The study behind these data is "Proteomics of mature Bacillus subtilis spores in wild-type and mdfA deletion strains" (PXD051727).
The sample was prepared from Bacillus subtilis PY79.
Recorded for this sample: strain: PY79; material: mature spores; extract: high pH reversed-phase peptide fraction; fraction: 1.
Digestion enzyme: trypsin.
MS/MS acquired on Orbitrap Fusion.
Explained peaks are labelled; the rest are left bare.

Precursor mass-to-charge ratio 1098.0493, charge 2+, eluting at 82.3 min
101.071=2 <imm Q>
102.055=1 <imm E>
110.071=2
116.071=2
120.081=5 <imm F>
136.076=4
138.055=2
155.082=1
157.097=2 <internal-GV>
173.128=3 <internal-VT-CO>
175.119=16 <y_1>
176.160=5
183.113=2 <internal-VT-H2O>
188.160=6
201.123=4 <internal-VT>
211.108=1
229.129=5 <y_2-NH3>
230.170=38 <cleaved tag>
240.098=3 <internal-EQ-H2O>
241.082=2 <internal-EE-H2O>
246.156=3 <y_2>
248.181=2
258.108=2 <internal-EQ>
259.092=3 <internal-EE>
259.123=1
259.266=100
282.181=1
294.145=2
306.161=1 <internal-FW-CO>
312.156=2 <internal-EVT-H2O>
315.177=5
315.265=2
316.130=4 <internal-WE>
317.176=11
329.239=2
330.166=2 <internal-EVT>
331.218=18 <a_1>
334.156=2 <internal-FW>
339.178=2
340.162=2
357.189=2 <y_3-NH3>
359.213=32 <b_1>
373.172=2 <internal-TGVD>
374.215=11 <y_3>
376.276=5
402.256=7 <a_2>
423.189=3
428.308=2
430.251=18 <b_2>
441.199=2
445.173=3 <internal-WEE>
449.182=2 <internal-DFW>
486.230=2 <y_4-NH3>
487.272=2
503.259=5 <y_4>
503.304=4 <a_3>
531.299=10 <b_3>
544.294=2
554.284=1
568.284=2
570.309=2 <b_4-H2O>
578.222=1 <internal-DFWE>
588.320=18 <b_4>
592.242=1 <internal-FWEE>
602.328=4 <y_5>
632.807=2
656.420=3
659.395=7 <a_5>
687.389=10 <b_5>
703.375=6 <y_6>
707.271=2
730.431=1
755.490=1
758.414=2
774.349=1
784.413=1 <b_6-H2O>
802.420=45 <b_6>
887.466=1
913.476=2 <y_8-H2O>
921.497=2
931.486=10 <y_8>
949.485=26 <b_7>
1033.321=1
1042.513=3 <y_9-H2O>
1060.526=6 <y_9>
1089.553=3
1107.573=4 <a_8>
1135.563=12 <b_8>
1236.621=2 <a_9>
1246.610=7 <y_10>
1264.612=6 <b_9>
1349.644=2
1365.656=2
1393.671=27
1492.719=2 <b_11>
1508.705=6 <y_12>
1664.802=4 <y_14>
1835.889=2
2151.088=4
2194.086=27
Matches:
#1 [TMT6plex]-EATGVDFWEEVTVEQAR	90%
Mods: a TMT 6/10/11-plex tag on the N-terminus
Monoisotopic mass: 2194.0745 Da
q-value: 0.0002
Protein match: Lysine--tRNA ligase (lysS, P37477)
Protein positions: 331-347
Protein's organism: Bacillus subtilis
Residues whose order the peaks leave open: E10-V11